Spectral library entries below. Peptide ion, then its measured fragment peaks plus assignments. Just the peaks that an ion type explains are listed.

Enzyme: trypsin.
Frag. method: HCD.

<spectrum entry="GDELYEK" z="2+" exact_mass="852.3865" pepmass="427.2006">
<mz_array>84.044 84.080 86.096 102.055 129.102 130.085 136.075 145.060 147.112 173.055 215.139 243.134 245.076 258.144 265.118 276.156 293.111 439.218 552.301 663.337 681.345</mz_array>
<intensity_array>21 35 76 23 89 48 34 30 100 56 29 23 17 36 15 32 20 51 41 19 18</intensity_array>
<ion>"immonium E-H2O" "immonium K-NH3" "immonium L/I" "immonium E" "y1-H2O" "y1-NH3" "immonium Y" "a2" "y1" "b2" "int EL-CO" "int EL" "int DE" "y2-H2O" "int YE-CO" "y2" "int YE" "y3" "y4" "y5-H2O" "y5"</ion>
</spectrum>
P(correct): 99%